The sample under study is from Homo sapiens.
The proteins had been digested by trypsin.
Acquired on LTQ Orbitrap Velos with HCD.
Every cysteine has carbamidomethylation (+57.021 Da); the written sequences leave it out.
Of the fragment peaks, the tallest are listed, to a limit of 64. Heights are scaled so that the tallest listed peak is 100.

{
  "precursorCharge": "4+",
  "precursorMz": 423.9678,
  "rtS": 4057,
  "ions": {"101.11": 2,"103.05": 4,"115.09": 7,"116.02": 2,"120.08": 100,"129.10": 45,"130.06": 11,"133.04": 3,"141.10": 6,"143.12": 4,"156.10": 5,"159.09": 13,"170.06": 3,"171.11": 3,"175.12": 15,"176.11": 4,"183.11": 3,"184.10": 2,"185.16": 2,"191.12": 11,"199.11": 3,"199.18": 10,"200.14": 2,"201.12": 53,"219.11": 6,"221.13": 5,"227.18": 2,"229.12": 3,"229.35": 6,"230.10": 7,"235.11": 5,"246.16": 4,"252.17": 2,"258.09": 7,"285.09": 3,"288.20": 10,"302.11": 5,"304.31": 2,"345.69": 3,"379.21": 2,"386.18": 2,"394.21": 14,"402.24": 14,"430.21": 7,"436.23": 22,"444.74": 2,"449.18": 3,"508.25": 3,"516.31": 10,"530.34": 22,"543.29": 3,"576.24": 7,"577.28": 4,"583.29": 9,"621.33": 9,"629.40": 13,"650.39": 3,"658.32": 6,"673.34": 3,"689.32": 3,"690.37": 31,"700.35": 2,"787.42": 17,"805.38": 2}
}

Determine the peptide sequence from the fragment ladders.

The precursor has m/z 423.9678 and charge 4+, which gives a neutral mass of 1691.842 Da.

With water plus a proton (19.018) as the starting point, the y ladder from the C-terminus reads:
y1 175.12: +156.10 = R
y2 288.20: +113.08 = L/I
y3 402.24: +114.04 = N
y4 530.34: +128.10 = K
y5 690.37: +160.03 = C(+57.02)
y6 787.42: +97.05 = P
Delta mass, final y ion to intact peptide (MH+): 905.43 = unidentified residues

b-ion series, N-terminus onward, starting at 1.007 (a proton):
b2 229.12: +228.11 = possibly D + L/I, or E + V, or M + P
b4 543.29: +314.17 = possibly K + W
b5 658.32: +115.03 = D
b6 805.38: +147.06 = F

From b 805.38, y 787.42 and the neutral mass: 101.06 = T

Together the steps give (228.11 Da)(314.17 Da)DFTPCKNLR, with each open stretch written as its mass. Read L as L or I.

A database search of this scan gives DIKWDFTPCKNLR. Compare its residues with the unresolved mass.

Gap 228.11 -> DI (228.111)
Gap 314.17 -> KW (314.174)
Total: 1691.845 Da calculated, 1691.842 Da from the precursor.

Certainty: firm
Peak annotations: Imm-K 101.11, Imm-F 120.08, Imm-C(cam) 133.04, Imm-W 159.09, internal-TP-CO 171.11, y1 175.12, internal-TP 199.11, a2 201.12, b2 229.12, internal-PC-CO 230.10, internal-PC 258.09, y2 288.20, internal-WD 302.11, y5++ 345.69, internal-PCK 386.18, y6++ 394.21, y3 402.24, internal-KWD 430.21, y7-NH3++ 436.23, y7++ 444.74, internal-WDF 449.18, y4 530.34, b4 543.29, internal-KWDF 577.28, b5 658.32, y5-NH3 673.34, y5 690.37, y6 787.42, b6 805.38